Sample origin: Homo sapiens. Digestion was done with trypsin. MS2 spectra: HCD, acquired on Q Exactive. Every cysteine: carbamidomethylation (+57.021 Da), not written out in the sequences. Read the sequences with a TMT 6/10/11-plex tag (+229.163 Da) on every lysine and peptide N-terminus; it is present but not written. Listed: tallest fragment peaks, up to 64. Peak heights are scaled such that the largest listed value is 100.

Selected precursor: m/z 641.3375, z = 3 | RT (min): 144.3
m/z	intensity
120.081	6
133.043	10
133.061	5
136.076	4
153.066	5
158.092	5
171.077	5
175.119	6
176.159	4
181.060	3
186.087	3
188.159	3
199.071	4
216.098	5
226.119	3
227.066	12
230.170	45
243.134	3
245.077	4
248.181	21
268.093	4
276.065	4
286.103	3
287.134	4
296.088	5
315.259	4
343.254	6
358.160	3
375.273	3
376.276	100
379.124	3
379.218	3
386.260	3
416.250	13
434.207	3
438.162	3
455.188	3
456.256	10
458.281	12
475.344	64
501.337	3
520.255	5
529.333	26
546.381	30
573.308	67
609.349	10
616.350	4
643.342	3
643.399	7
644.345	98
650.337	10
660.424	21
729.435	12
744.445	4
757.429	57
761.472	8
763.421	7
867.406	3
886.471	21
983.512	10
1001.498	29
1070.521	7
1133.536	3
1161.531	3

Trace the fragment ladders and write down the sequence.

The neutral mass is 1920.991 Da for the 3+ precursor at m/z 641.3375.

y series, C-terminal residue first, counted from water plus a proton (19.018):
y1 376.276: +357.258 = K(+229.16)
y2 475.344: +99.068 = V
y3 546.381: +71.037 = A
y4 660.424: +114.043 = N
y5 761.472: +101.048 = T
How far from the last y ion to MH+? 1160.53 = an unresolved gap

b ladder as read from the N-terminus, with a proton (1.007) as the base:
b1 343.254: +342.247 = L/I with the terminal +229.16
b2 458.281: +115.027 = D
b3 573.308: +115.027 = D
b4 644.345: +71.037 = A
b5 757.429: +113.084 = L/I
b6 886.471: +129.042 = E
b7 1001.498: +115.027 = D
b8 1161.531: +160.033 = C(+57.02)

Matched peptide: LDDAIEDCTNAVK. Calculated mass: 1920.987 Da. The steps do not tell L from I, so the letters chosen there are not shown by the ladders.

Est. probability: 99%
Explained peaks: y1 at 376.276, y2 at 475.344, y3 at 546.381, y4 at 660.424, y5 at 761.472, b1 at 343.254, b2 at 458.281, b3 at 573.308, b4 at 644.345, b5 at 757.429, b6 at 886.471, b7 at 1001.498, b8 at 1161.531, y4-NH3 at 643.399, y5-NH3 at 744.445, a1 at 315.259, a4 at 616.350, a5 at 729.435, a8 at 1133.536, internal NA-CO at 158.092, internal NA at 186.087, internal TN at 216.098, internal ED-H2O at 227.066, internal IE at 243.134, internal ED at 245.077, internal DC at 276.065, internal TNA at 287.134, internal IED at 358.160, C(cam) immonium at 133.043, cleaved tag at 230.170